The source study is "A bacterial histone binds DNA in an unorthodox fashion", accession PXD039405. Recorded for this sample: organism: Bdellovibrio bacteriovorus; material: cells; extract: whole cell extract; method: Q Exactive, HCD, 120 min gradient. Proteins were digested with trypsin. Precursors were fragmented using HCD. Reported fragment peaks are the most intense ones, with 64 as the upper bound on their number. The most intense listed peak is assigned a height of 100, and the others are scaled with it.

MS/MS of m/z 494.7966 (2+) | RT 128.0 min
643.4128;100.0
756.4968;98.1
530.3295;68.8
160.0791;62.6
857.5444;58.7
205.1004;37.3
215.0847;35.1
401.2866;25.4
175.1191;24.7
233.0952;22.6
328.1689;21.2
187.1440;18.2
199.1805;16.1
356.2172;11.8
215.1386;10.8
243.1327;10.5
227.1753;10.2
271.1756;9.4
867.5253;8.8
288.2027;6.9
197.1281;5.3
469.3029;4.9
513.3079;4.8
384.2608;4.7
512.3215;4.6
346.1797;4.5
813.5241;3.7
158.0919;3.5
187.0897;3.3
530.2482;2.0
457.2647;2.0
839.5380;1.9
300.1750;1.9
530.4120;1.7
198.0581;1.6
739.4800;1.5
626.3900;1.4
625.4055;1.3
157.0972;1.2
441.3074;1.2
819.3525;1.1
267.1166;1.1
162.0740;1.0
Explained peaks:
| m/z | ion |
|---|---|
| 158.09 | y1-NH3 |
| 175.12 | y1 |
| 187.14 | internal TL-CO |
| 197.13 | internal TL-H2O |
| 199.18 | internal LL-CO |
| 205.10 | a2 |
| 215.08 | b2-H2O |
| 215.14 | internal TL |
| 227.18 | internal LL |
| 233.10 | b2 |
| 243.13 | internal LE |
| 271.18 | y2-NH3 |
| 288.20 | y2 |
| 328.17 | b3-H2O |
| 346.18 | b3 |
| 356.22 | internal LLE |
| 384.26 | y3-NH3 |
| 401.29 | y3 |
| 457.26 | internal TLLE |
| 469.30 | internal LLEL |
| 512.32 | y4-H2O |
| 513.31 | y4-NH3 |
| 530.33 | y4 |
| 625.41 | y5-H2O |
| 626.39 | y5-NH3 |
| 643.41 | y5 |
| 756.50 | y6 |
| 839.54 | y7-H2O |
| 857.54 | y7 |
First choice: MTLLELIR (very high, 99%)
Modified residues: none
Formula: C44H81N11O12S
Precursor error: -0.0 ppm
Share of listed intensity explained: 87%
Bonds covered: 7 of 7
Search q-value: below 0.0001
Precursor neutral mass: 987.579 Da
Residues the ladder does not order: none